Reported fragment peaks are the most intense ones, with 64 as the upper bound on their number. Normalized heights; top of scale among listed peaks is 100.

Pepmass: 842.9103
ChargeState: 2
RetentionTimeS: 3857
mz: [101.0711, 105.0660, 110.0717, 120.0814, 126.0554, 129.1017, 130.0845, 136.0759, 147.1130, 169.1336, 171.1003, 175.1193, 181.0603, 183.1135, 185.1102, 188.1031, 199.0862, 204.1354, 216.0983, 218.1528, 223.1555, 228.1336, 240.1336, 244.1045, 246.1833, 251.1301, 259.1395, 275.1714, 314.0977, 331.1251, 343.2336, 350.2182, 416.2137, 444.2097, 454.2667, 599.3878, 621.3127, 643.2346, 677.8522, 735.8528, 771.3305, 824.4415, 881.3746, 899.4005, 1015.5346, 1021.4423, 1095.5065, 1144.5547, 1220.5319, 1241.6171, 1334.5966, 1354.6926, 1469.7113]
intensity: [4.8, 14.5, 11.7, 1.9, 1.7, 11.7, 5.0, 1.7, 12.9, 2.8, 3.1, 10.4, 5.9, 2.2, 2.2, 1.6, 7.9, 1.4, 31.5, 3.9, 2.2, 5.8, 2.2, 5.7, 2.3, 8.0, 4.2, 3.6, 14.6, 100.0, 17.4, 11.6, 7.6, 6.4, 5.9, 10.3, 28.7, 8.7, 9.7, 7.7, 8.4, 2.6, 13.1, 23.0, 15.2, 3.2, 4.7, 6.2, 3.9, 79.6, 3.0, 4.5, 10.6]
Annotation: 101.07 (imm Q), 129.10 (y1-H2O), 130.08 (y1-NH3), 147.11 (y1), 188.10 (a2), 216.10 (b2), 246.18 (y2), 314.10 (b3-NH3), 331.13 (b3), 343.23 (y3), 416.21 (a4), 444.21 (b4), 454.27 (y4-NH3), 599.39 (y5), 621.31 (y10 2+), 643.23 (int(PEDWD)), 677.85 (y11 2+), 771.33 (int(PEDWDK)), 1144.55 (y9), 1241.62 (y10), 1354.69 (y11)
Proposed peptides:
- SQDLPEDWDKQPVK: high, 99%
PTMs: none
Elemental formula: C74H113N19O26
Calculated monoisotopic mass: 1683.8104 Da
Intensity explained: 65%
Cleavages seen: 8 of 13
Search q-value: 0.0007
Neutral mass: 1683.806 Da
Residues the ladder does not order: S1-Q2, E6-D9, K10-Q11

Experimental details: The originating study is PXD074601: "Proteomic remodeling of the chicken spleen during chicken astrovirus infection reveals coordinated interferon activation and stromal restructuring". Species sampled: Gallus gallus. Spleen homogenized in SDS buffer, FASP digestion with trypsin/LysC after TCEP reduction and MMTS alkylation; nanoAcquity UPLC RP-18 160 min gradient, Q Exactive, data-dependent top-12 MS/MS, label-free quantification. The sample: strain: specific-pathogen-free White Leghorn; material: spleen; time: 4 days post-infection. Enzyme: trypsin. The data come from Q Exactive.